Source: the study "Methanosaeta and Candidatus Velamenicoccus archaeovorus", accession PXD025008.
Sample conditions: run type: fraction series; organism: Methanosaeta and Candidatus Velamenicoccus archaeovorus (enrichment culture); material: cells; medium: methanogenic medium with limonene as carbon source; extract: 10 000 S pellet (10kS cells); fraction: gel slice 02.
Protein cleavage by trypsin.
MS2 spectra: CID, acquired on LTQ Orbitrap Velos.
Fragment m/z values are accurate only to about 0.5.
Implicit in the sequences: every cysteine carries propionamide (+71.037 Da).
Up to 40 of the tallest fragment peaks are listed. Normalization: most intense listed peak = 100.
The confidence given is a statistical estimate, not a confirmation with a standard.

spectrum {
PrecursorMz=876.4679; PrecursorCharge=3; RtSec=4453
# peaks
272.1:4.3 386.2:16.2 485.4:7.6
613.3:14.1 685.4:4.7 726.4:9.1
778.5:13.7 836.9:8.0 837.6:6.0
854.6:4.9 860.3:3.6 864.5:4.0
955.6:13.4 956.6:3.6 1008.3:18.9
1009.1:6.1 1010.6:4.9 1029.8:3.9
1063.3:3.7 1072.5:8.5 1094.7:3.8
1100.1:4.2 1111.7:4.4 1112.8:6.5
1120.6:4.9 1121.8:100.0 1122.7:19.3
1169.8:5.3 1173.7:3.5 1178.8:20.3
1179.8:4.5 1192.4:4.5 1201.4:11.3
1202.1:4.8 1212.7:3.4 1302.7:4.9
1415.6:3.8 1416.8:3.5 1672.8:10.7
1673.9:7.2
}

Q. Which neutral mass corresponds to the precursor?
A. (m/z − 1.00728) × 3 = 2626.382 Da.

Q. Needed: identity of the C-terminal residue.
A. R, that is, arginine.

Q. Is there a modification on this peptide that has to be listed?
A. No modifications to list.

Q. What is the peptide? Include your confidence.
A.
- IITIEDPVEYELTGVTQLQVNPR 99%

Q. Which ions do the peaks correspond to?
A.
272.1  y2
386.2  y3
485.4  y4
613.3  y5
685.4  b6
726.4  y6
778.5  b14-18^2
836.9  b15^2
854.6  y7
955.6  y8
956.6  y8 M+1
1008.3  b18^2
1010.6  b9
1029.8  y18^2
1063.3  b19-18^2
1072.5  b19^2
1111.7  y10
1112.8  b20-18^2
1121.8  b20^2
1169.8  b21-18^2
1173.7  b10
1178.8  b21^2
1201.4  y21^2
1212.7  y11
1302.7  b11
1415.6  b12
1416.8  b12 M+1
1672.8  b15
1673.9  b15 M+1

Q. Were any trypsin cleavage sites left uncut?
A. No missed sites.

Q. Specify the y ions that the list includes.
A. y2, y3, y4, y5, y6, y7, y8, y10, y11, y18 and y21.